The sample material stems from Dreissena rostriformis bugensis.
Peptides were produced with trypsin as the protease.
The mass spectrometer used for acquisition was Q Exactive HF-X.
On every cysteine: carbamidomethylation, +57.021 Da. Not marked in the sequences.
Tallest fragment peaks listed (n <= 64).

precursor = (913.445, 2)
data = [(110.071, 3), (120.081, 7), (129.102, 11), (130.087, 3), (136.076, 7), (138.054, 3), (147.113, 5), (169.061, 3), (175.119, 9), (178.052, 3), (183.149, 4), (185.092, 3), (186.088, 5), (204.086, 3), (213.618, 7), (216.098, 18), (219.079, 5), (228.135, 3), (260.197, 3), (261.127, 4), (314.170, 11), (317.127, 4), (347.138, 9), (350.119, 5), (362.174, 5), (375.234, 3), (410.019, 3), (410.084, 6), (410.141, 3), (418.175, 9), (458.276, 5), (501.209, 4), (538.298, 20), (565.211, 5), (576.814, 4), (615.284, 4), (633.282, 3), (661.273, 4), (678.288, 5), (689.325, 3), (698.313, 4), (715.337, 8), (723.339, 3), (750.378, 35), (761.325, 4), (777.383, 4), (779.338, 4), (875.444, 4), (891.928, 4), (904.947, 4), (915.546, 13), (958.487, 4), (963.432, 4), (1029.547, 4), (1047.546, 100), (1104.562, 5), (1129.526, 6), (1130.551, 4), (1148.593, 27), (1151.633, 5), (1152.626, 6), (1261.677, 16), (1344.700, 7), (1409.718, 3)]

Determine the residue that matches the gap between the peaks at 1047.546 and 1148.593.
The interval measures 101.047 and matches threonine (T), residue mass 101.048.

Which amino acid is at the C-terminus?
It is arginine (R).

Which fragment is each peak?
y1 (175.119), y3 (375.234), y4 (538.298), y6 (750.378), y9 (1047.546), y10 (1148.593), y11 (1261.677), b2 (216.098), b3 (347.138), b4 (418.175), b5 (565.211), b6 (678.288), b7 (779.338), b9 (963.432), b5-64 (501.209), b6-17 (661.273), b7-18 (761.325), internal-PS (185.092), internal-AM(ox) (219.079), internal-M(ox)L (261.127), internal-NMA (317.127), internal-MAM(ox) (350.119), internal-M(ox)LT (362.174), imm. Y (136.076)

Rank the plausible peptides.
1. TNMAM(ox)LTPSIPDYTVR [very high]

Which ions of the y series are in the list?
y1, y3, y4, y6, y9, y10 and y11.